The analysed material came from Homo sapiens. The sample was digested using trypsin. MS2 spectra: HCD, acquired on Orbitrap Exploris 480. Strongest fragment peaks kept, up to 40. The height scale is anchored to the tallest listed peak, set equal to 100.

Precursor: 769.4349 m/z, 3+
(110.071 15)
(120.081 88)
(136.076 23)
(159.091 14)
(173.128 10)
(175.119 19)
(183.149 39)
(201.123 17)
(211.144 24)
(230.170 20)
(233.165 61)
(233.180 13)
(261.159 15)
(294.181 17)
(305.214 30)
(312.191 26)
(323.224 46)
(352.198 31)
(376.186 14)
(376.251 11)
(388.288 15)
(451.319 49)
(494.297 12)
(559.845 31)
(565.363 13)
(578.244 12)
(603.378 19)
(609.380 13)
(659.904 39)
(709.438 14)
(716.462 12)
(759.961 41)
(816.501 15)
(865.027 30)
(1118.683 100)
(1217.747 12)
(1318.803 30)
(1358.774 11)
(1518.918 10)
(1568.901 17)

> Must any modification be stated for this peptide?
The answer is yes: a TMTpro tag on K18.

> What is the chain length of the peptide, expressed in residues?
It has 18 residues.

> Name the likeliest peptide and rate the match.
LFDSDPITVTVPVEVSRK(+304.21) - secure, 99%

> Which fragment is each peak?
1118.683  y_7
120.081  imm(F)
233.165  a_2
451.319  y_1
759.961  y_11^2+
659.904  y_9^2+
183.149  PI-CO internal
559.845  y_7^2+
865.027  y_13^2+
1318.803  y_9
305.214  intact tag
312.191  PIT internal
211.144  PI internal
201.123  TV internal
294.181  PIT-H2O internal
261.159  b_2
816.501  y_12^2+
709.438  y_10^2+
376.186  b_3
609.380  y_8^2+
578.244  b_5
1217.747  y_8
173.128  TV-CO internal
1518.918  y_11

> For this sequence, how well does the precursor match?
Compared with the calculated m/z (769.4357), the error amounts to -1.1 ppm.

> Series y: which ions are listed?
y1, y7, y8, y9, y10, y11, y12 and y13.

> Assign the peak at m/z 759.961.
m/z 759.961 is labelled y_11^2+, which refers to the last 11 residues (TVTVPVEVSRK), charge 2+.